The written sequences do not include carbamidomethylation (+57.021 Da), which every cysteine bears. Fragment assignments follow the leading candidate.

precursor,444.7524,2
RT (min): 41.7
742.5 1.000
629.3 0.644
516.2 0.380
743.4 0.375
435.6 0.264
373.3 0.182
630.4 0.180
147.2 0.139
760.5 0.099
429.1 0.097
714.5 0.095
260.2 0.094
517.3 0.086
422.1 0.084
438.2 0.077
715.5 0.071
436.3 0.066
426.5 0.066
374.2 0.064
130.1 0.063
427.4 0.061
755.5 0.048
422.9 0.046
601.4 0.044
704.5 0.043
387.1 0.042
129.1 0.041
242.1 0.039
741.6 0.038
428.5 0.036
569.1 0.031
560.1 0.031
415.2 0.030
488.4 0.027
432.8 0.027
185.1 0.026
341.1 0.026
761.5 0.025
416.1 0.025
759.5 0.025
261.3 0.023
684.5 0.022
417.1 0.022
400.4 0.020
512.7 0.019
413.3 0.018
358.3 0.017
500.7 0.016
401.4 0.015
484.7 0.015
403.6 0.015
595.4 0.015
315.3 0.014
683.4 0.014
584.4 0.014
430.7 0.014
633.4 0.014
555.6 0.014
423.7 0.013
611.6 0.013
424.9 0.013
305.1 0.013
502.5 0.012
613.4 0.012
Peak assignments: y1 at 147.2, y2 at 260.2, y3 at 373.3, y6 at 704.5, b1 at 185.1, b3 at 387.1, b4 at 516.2, b5 at 629.3, b6 at 742.5, y1-H2O at 129.1, y1-NH3 at 130.1, y2-H2O at 242.1, a5 at 601.4, a6 at 714.5, parent-H2O^2 at 435.6, y3 M+1 at 374.2, b4 M+1 at 517.3, b5 M+1 at 630.4, b6 M+1 at 743.4
Candidate: (fo)-RAMELLK [85%]
Modified residues: formylation on the N-terminus; Molecular formula: C38H69N11O11S; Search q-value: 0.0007; Precursor neutral mass: 887.490 Da

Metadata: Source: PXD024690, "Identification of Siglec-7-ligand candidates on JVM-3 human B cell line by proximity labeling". Sample origin: Homo sapiens. Sample details: strain: JVM-3; material: cells; treatment: Siglec-7-Fc bait; extract: streptavidin pull-down of proximity-biotinylated proteins. The digest was prepared with trypsin. Fragmentation: CID; instrument: LTQ Orbitrap Elite. Fragments were measured at unit resolution, so match them within 0.5 m/z.